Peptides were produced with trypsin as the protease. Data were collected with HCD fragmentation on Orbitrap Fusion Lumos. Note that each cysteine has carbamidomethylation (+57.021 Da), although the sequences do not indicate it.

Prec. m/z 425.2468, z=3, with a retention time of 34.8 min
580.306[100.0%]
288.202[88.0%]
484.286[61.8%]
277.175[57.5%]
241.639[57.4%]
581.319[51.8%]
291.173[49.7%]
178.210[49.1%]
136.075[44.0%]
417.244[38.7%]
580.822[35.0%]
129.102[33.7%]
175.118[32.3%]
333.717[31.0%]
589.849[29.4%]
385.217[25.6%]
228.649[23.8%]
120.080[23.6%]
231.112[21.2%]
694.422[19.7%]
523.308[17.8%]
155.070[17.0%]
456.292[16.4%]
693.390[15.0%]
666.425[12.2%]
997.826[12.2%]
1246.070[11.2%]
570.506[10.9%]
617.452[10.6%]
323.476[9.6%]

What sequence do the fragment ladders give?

The precursor at m/z 425.2468, charge 3+, has a neutral mass of 1272.719 Da.

y ions: C-terminus first, starting mass water plus a proton (19.018):
y1 175.118: +156.100 = R
y2 288.202: +113.084 = L/I
y3 417.244: +129.042 = E
y4 580.306: +163.062 = Y
y5 693.390: +113.084 = L/I
How far from the last y ion to MH+? 580.34 = an unread stretch

From the N-terminus, the b series, with one proton (1.007) as its origin:
b 385.217: +384.210 = an unread stretch
b 484.286: +99.069 = V
b 694.422: +210.136 = a gap that could be L/I + P

Given the precursor mass, the b ion at 484.286 and the y ion at 693.390 break bonds that are 97.06 apart: P

Sequence with mass gaps: [gap 384.210]VPLYELR. Leu and Ile weigh the same, so both are written L.

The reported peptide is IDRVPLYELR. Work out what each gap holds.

IDR accounts for the 384.210 gap (calc. 384.212).
The whole peptide comes to 1272.719 Da, against 1272.719 measured.

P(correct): 99%
What each peak is: {"175.118": "y1", "288.202": "y2", "417.244": "y3", "580.306": "y4", "693.390": "y5", "523.308": "y8++", "580.822": "y9++", "385.217": "b3", "484.286": "b4", "291.173": "b5++", "694.422": "b6", "456.292": "a4", "666.425": "a6", "136.075": "Imm-Y"}